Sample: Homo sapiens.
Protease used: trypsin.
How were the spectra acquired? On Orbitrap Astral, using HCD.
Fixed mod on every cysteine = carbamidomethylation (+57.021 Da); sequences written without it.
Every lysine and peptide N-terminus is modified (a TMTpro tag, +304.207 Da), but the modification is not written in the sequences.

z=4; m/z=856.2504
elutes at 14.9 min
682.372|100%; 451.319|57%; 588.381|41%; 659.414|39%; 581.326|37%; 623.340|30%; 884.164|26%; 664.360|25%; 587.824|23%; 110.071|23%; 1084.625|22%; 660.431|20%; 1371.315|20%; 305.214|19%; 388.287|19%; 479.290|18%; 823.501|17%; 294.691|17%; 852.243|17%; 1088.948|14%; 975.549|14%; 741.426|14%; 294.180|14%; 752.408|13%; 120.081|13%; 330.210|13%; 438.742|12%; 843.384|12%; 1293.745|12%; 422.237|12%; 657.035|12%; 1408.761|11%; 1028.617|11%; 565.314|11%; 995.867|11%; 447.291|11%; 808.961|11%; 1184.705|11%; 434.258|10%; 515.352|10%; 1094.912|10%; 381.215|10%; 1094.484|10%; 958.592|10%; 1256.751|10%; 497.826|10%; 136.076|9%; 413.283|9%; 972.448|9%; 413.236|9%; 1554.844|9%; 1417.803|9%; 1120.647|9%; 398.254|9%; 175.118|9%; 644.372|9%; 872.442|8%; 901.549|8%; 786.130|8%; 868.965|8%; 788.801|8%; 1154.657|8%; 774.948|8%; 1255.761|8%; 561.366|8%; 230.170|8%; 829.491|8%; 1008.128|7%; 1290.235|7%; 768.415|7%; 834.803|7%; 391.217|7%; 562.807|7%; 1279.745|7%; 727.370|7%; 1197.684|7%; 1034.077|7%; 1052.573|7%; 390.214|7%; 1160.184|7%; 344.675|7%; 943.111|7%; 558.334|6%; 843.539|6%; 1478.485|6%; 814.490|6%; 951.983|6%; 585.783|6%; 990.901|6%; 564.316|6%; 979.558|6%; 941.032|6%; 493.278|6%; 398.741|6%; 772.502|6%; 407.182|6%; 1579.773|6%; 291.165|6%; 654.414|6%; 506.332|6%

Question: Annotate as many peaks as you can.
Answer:
  451.319 y(1)+
  588.381 y(2)+
  294.691 y(2)++
  659.414 y(3)+
  330.210 y(3)++
  772.502 y(4)+
  843.539 y(5)+
  479.290 y(6)++
  1028.617 y(7)+
  1184.705 y(9)+
  1255.761 y(10)+
  1160.184 y(17)++
  434.258 b(1)+
  581.326 b(2)+
  682.372 b(3)+
  975.549 b(6)+
  1408.761 b(10)+
  1197.684 b(17)++
  1290.235 b(19)++
  1417.803 b(22)++
  664.360 b(3)-H2O+
  294.180 internal PPV
  422.237 internal PPVQ
  493.278 internal PPVQA
  564.316 internal PPVQAA
  660.431 internal QKV
  823.501 internal YQKV
  110.071 Imm-H
  120.081 Imm-F
  136.076 Imm-Y
  305.214 intact tag

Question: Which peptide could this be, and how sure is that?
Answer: EFTPPVQAAYQKVVAGVANALAHK (99%)